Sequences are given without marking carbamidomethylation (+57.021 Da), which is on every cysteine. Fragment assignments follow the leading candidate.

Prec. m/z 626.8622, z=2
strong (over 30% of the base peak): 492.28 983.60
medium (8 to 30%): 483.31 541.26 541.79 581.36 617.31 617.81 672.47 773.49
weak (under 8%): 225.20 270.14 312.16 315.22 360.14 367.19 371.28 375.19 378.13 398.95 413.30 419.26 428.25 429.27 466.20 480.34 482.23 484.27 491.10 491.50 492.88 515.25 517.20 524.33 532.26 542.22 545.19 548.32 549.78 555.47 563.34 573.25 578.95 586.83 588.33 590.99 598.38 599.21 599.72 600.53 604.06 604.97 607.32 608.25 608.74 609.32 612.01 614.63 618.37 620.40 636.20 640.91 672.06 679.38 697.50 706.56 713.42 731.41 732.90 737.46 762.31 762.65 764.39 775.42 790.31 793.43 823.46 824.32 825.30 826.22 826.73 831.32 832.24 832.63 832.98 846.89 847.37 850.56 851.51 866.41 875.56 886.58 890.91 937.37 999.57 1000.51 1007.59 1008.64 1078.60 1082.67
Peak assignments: y(6) 672.47, y(7) 773.49, y(9) 983.60, y(9)^2 492.28, y(10) 1082.67, y(10)^2 541.79, b(3) 270.14, b(4) 367.19, b(5) 480.34, b(6) 581.36, b(9) 850.56, y(9)-H2O^2 483.31, b(6)-H2O 563.34, b(8)-H2O 731.41, p-H2O^2 617.81
Top hit: LGVPLTPATIDR, probability 99%
Modified residues: none; Elemental formula: C56H97N15O17; Explained intensity: 51%; Cleavages seen: 6 of 11

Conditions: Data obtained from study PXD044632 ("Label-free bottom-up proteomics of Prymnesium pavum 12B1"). The origin of the sample is Prymnesium parvum. Sample conditions: strain: 12B1; material: lyophilized cell pellet; extract: tryptic peptides (urea/SDS lysate). For digestion, trypsin was used. Fragmentation by CID; spectra measured on Orbitrap Fusion. Low-resolution MS/MS; allow 0.5 m/z on fragment masses.